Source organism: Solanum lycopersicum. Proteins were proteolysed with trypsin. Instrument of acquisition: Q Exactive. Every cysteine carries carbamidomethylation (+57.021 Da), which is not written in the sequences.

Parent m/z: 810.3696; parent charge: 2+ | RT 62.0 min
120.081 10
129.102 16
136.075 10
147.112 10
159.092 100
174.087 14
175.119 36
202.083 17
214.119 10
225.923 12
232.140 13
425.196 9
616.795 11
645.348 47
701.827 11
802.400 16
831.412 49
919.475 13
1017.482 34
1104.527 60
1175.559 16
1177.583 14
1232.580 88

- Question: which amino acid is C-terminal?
  R = arginine.

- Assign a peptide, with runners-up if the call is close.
  NSWGASWGEHGYLR - 0.99

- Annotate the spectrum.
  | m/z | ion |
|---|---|
| 136.075 | immonium Y |
| 159.092 | immonium W |
| 174.087 | a2 |
| 175.119 | y1 |
| 202.083 | b2 |
| 616.795 | y11++ |
| 645.348 | y5 |
| 831.412 | y7 |
| 1017.482 | y8 |
| 1104.527 | y9 |
| 1175.559 | y10 |
| 1232.580 | y11 |

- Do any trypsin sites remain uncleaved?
  None.

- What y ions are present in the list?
  y1, y5, y7, y8, y9, y10 and y11.